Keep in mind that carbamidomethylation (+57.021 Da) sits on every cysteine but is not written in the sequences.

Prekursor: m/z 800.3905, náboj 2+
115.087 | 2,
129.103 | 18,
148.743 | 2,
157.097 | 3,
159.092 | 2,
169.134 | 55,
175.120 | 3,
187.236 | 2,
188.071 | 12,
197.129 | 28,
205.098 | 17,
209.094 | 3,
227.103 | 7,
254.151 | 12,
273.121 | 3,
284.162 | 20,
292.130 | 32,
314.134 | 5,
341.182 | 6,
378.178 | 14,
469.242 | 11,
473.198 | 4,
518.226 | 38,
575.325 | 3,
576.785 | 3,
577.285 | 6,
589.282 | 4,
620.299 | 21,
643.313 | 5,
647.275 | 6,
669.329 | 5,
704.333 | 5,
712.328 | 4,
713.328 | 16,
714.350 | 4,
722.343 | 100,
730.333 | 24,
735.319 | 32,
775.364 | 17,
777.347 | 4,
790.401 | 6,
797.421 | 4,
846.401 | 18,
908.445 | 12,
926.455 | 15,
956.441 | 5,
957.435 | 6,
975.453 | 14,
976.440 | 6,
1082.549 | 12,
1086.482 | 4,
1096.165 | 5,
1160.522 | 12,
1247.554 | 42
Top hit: GVPVSGQEAKEPESW (near certain)
Modifications: none; Molecular formula: C70H106N18O25; Calculated mass: 1598.7577 Da; Precursor error: +5.5 ppm; Share of listed intensity explained: 68%; Bonds covered: 11 of 14; Measured neutral mass: 1598.766 Da; Order not fixed by the main ion series: G1-V2, G6-Q7, P12-E13
Peak annotations: y(1)+ 205.098 | y(2)+ 292.130 | y(4)+ 518.226 | y(5)+ 647.275 | y(6)+ 775.364 | y(7)+ 846.401 | y(8)+ 975.453 | y(10)+ 1160.522 | y(11)+ 1247.554 | y(13)++ 722.343 | b(2)+ 157.097 | b(3)+ 254.151 | b(11)+ 1082.549 | y(8)-H2O+ 957.435 | y(9)-NH3+ 1086.482 | a(2)+ 129.103 | int(VP-CO) 169.134 | int(VP) 197.129 | int(EP-H2O) 209.094 | int(EP) 227.103 | int(SGQ) 273.121 | int(PVS) 284.162 | int(PES) 314.134 | int(PVSG) 341.182 | int(PVSGQ) 469.242 | W immonium 159.092

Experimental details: The specimen is from Homo sapiens. Spectra were acquired by HCD fragmentation.